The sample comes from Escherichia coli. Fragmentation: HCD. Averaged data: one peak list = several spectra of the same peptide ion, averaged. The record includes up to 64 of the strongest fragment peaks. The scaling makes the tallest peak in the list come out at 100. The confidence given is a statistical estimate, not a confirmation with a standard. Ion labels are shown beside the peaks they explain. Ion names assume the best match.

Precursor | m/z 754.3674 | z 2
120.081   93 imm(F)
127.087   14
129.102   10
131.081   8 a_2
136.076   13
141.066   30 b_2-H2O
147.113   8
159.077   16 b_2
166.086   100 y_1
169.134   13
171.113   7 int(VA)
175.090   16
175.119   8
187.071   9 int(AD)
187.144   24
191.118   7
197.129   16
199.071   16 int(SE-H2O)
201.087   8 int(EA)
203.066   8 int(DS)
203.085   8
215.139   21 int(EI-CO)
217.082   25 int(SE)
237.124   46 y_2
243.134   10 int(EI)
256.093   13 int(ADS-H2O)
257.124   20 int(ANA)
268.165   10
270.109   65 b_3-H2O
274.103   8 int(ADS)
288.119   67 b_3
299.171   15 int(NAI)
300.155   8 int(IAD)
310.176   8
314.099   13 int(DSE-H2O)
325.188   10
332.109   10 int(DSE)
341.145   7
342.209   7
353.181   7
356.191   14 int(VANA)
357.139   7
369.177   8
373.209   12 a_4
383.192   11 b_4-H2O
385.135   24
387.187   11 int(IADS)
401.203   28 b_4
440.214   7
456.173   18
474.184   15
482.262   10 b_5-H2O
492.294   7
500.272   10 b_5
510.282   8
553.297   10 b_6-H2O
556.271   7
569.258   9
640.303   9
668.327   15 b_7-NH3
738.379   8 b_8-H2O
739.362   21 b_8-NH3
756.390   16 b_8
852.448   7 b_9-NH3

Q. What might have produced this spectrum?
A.
1. GTEIVANAIADSEAF - 99%